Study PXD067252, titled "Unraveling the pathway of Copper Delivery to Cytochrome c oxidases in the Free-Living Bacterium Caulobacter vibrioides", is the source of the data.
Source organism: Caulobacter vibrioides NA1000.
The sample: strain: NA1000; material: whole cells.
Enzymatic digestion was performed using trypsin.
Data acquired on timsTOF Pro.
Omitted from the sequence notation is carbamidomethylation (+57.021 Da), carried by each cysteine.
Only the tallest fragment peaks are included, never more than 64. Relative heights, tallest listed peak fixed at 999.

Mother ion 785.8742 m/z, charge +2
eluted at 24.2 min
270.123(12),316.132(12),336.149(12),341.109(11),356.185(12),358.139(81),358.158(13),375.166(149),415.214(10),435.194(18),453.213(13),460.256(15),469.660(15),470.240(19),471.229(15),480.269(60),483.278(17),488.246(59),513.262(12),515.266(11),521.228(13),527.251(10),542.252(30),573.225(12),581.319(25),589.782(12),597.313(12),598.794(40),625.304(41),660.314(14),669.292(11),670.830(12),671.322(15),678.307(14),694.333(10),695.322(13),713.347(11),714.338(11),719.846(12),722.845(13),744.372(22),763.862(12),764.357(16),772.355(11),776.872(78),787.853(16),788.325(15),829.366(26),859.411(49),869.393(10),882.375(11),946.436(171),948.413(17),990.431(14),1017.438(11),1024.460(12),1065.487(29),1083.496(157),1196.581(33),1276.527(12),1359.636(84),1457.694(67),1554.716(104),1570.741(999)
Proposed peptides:
1. NPYLHSDYTPAHR - near certain
Modified residues: none | Formula: C70H99N21O21 | Theoretical neutral mass: 1569.7324 Da | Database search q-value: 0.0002 | Species: Caulobacter vibrioides | Observed mass: 1569.734 Da | Specificity: one end was not made by the enzyme | Order taken from the database: N1-P2, P10-R13
Identified fragments:
358.139	b3-NH3
375.166	b3
460.256	a4
470.240	b4-H2O
471.229	b4-NH3
480.269	y4
488.246	b4
542.252	y9^2
581.319	y5
589.782	y10-H2O^2
597.313	a5
598.794	y10^2
625.304	b5
671.322	y11-H2O^2
694.333	b6-H2O
695.322	b6-NH3
719.846	y12-H2O^2
744.372	y6
776.872	precursor-H2O^2
859.411	y7
946.436	y8
990.431	b8
1065.487	y9-H2O
1083.496	y9
1196.581	y10
1359.636	y11
1570.741	precursor